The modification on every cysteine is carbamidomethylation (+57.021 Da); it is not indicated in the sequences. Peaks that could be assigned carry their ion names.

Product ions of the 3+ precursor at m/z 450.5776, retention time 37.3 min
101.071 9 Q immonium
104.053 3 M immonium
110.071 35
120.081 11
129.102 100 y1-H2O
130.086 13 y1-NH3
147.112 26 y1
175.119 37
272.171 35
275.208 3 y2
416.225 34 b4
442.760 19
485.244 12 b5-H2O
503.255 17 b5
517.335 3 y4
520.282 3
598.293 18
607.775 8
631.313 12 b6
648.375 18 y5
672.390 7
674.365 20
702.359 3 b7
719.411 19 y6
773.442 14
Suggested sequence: RTSASQAMELKK [99%]
Modified residues: none
Precursor error: -1.7 ppm
Backbone bonds with an ion: 7 of 11
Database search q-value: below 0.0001
Source protein: Glycosyl transferase (PP_1786, Q88LZ0)
Position in protein: 1119-1130

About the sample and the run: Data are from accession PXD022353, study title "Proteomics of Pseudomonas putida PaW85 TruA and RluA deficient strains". The sample is from Pseudomonas putida KT2440. Recorded for this sample: strain: PaW85 (KT2440 isogenic); material: whole cells; genotype: rluA deletion; medium: M9 glucose + casamino acids; time: mid-log phase. The peptides come from proteins digested with trypsin. Spectra were acquired on LTQ Orbitrap XL.